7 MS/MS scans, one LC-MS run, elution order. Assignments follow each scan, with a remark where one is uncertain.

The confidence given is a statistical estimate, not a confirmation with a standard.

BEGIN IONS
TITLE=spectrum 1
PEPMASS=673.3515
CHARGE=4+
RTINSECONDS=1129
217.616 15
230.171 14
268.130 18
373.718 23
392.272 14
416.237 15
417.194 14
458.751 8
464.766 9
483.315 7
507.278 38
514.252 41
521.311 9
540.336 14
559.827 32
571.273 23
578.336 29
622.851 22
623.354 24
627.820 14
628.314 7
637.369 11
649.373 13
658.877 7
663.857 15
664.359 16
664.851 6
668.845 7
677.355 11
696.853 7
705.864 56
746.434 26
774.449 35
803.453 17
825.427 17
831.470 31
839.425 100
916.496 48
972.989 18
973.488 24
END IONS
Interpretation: none found

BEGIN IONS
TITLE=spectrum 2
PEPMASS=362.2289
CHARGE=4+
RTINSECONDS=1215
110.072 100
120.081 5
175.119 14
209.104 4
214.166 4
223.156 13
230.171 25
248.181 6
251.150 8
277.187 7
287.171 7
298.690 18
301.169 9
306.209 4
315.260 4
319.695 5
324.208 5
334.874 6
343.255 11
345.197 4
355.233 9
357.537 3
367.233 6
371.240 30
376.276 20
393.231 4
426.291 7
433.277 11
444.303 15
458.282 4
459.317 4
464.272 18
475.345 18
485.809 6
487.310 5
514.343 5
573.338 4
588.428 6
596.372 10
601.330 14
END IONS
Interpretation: (tmt)-LTHGVLHT(-h2o)K(tmt) (prob. 90%)
Modifications: a TMT 6/10/11-plex tag on the N-terminus, dehydration on T8 and a TMT 6/10/11-plex tag on K9
Bond coverage: 8 of 8
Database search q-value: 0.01
Protein match: 5'-3' exonuclease PLD3 (Pld3, Q5FVH2)
Fragment matches: 110.072 = Imm-H; 223.156 = int LH-CO; 230.171 = whole tag; 251.150 = int LH; 298.690 = y3++; 315.260 = a1; 319.695 = b4++; 334.874 = y7+++; 343.255 = b1; 355.233 = y4++; 376.276 = y1; 426.291 = b2-H2O; 433.277 = y6++; 444.303 = b2; 459.317 = y2; 596.372 = y3

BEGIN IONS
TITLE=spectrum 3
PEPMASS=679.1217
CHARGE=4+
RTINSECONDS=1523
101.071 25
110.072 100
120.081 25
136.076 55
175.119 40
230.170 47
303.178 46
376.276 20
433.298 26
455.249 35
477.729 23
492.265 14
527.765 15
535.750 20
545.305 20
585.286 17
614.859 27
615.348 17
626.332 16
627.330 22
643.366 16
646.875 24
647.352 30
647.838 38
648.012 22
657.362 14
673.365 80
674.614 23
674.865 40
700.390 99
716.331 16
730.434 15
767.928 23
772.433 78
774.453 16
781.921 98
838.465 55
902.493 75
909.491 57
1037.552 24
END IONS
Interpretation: (tmt)-K(tmt)QQQQEGNYLQHVQLEQR isolated at M+1 (prob. 99%)
Modifications: a TMT 6/10/11-plex tag on the N-terminus and a TMT 6/10/11-plex tag on K1
Bond coverage: 11 of 17
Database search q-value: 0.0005
Protein match: RanBP-type and C3HC4-type zinc finger-containing protein 1 (Rbck1, Q62921)
Fragment matches: 101.071 = Imm-Q; 110.072 = Imm-H; 136.076 = Imm-Y; 175.119 = y1; 230.170 = whole tag; 303.178 = y2; 455.249 = y7++; 545.305 = y4; 614.859 = b6++; 643.366 = b7++; 673.365 = y5; 674.614 = precursor-NH3++++; 674.865 = precursor-NH3++++ isotope; 700.390 = b8++; 772.433 = y6; 781.921 = b9++; 838.465 = b10++; 902.493 = b11++; 909.491 = y7; 1037.552 = y8

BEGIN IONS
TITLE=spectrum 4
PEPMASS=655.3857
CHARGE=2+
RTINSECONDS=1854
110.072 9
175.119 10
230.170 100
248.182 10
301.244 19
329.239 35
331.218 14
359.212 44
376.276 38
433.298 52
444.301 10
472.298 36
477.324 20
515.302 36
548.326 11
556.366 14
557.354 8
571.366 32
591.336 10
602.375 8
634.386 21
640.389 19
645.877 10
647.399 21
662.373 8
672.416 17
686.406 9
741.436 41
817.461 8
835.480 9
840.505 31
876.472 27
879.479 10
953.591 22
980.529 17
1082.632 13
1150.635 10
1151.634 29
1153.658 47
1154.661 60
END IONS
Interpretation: (tmt)-VTTMVDGK(tmt) isolated at M+1 (prob. 99%)
Modifications: a TMT 6/10/11-plex tag on the N-terminus and a TMT 6/10/11-plex tag on K8
Bond coverage: 6 of 7
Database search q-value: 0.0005
Protein match: E3 ubiquitin-protein ligase TRIM56 (Trim56, A6J044)
Fragment matches: 230.170 = whole tag; 301.244 = a1; 329.239 = b1; 376.276 = y1; 433.298 = y2; 548.326 = y3; 645.877 = precursor-H2O++; 647.399 = y4; 662.373 = b4; 876.472 = b6; 879.479 = y6; 980.529 = y7

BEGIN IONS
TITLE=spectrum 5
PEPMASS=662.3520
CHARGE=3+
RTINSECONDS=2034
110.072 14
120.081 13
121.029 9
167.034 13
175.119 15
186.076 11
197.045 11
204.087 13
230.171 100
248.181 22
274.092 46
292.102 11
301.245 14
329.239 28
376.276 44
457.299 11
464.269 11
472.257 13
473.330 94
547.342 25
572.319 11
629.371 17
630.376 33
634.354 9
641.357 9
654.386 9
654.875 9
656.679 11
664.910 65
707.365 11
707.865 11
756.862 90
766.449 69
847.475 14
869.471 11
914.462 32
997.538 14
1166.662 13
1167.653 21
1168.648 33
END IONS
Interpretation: unidentified

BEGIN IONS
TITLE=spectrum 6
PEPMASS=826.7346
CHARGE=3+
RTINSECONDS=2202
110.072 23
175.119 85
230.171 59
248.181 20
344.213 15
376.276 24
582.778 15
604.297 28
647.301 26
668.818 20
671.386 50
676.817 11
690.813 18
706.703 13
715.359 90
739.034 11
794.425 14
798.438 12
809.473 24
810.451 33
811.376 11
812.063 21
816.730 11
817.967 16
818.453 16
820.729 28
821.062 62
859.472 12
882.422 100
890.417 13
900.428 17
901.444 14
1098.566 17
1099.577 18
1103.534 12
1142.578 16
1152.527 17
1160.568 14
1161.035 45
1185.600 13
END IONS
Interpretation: (tmt)-NQQDGQLEESPGSWPGAGTIR and a sodium ion in place of a proton (+21.982 Da), position not fixed by the fragments (prob. 40%)
Fragment matches: 175.119 = y1; 230.171 = whole tag; 344.213 = b1; 668.818 = y13++; 671.386 = y7; 715.359 = b4; 820.729 = precursor-H2O+++; 821.062 = precursor-NH3+++; 882.422 = y17++; 900.428 = b6; 1098.566 = y11; 1099.577 = y11 isotope; 1142.578 = b8; 1185.600 = y12

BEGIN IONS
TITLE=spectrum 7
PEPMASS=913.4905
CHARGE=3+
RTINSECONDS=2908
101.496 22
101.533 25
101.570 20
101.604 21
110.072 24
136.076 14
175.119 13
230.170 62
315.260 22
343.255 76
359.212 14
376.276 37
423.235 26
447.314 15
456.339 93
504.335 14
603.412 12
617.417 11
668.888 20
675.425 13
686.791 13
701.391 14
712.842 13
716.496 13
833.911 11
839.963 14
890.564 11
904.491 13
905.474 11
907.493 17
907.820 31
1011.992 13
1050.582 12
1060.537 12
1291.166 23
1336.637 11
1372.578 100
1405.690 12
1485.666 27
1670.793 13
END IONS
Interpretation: (tmt)-EAALTSEEVGADLEQVEVLQK(tmt), carrying a sodium ion in place of a proton (+21.982 Da) at an undetermined site (prob. 40%)
Fragment matches: 230.170 = whole tag; 359.212 = b1; 376.276 = y1; 504.335 = y2; 617.417 = y3; 668.888 = y9++; 716.496 = y4; 839.963 = y13++; 904.491 = y14++; 907.493 = precursor-H2O+++; 907.820 = precursor-NH3+++; 1060.537 = b8

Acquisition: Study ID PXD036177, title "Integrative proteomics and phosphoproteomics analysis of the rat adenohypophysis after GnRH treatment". Biological source: Rattus norvegicus. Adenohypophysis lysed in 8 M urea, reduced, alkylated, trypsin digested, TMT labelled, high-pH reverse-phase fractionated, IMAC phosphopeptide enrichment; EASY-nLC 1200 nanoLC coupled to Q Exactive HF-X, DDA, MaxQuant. Experimental condition: material: adenohypophysis; multiplexed conditions: negative control and GnRH (gonadorelin) treated. Digestion: trypsin. Fragment ions were generated by HCD.